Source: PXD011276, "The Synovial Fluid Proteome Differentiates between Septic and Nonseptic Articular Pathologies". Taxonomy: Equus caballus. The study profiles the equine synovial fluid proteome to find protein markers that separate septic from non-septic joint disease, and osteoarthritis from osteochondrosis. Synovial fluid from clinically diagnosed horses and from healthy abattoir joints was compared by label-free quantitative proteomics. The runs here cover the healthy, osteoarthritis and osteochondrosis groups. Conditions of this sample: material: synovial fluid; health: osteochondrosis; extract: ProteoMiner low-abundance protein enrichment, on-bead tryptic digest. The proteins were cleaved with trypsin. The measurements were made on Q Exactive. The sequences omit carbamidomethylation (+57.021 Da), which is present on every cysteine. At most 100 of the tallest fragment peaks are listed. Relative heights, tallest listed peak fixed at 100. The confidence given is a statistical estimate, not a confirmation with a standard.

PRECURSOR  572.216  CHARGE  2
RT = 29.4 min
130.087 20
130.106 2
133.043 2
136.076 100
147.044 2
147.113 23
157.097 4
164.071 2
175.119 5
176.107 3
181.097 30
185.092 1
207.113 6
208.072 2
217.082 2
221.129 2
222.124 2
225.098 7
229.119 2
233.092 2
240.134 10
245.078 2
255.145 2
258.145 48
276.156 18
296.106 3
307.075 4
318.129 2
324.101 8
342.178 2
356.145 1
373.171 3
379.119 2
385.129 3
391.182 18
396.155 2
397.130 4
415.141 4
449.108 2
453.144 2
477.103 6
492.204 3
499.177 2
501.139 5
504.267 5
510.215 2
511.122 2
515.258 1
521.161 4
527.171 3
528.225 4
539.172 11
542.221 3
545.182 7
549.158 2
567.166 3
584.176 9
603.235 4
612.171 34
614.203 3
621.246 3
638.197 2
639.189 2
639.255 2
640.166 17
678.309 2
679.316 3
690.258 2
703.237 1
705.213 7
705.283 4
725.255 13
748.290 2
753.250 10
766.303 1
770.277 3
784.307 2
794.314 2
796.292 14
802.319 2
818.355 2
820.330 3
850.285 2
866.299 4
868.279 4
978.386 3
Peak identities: 130.087 y1-NH3 | 133.043 immonium C(cam) | 136.076 immonium Y | 147.113 y1 | 217.082 internal-DE-CO | 229.119 internal-LD | 245.078 internal-DE | 258.145 y2-H2O | 276.156 y2 | 296.106 a2 | 324.101 b2 | 373.171 y3-H2O | 391.182 y3 | 477.103 internal-CYE[+23.9581] | 504.267 y4 | 545.182 internal-YE[+23.9581]LD | 612.171 a4 | 639.255 y5-H2O | 640.166 b4 | 725.255 a5 | 753.250 b5 | 802.319 y6-H2O | 820.330 y6 | 868.279 b6
Ranking: {"YCYELDEK with an aluminium ion in place of three protons (+23.958 Da); the site is not settled": "very likely, 90%"}
Organism: Equus caballus